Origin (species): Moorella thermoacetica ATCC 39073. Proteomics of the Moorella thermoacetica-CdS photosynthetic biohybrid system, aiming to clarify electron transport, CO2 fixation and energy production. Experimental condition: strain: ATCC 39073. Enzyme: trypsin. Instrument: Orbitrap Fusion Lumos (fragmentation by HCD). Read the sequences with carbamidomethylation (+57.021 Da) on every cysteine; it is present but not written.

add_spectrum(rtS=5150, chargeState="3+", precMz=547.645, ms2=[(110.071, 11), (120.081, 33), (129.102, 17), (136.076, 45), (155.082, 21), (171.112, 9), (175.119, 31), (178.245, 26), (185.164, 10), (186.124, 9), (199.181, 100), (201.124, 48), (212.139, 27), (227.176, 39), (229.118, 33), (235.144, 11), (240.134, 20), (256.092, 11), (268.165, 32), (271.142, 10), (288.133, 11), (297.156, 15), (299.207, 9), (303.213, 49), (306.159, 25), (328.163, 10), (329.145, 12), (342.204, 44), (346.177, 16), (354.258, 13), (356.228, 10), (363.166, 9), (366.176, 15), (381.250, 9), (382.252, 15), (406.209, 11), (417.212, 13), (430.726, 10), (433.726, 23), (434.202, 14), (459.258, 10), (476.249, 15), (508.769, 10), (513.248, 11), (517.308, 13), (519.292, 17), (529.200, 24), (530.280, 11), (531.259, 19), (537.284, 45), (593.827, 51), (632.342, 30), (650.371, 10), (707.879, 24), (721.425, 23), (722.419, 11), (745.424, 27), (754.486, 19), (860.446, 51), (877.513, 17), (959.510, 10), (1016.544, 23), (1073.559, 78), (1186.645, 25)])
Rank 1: IIDILGGVDIDVDKR, probability 0.99
Modifications: none; Formula: C72H125N19O24; Theoretical neutral mass: 1639.9145 Da; Intensity explained: 53%; Bonds covered: 12 of 14; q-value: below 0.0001; Observed mass: 1639.913 Da; Residues whose order the peaks leave open: V12-D13
Ions assigned: y1 175.119; y2 303.213; y4 517.308; y5 632.342; y6 745.424; y7 860.446; y7^2 430.726; y8 959.510; y9 1016.544; y9^2 508.769; y10 1073.559; y10^2 537.284; y11 1186.645; y11^2 593.827; y12^2 650.371; y13^2 707.879; b2 227.176; b3 342.204; a2 199.181; int. LG 171.112; int. ID-CO 201.124; int. ID 229.118; int. GGVD 329.145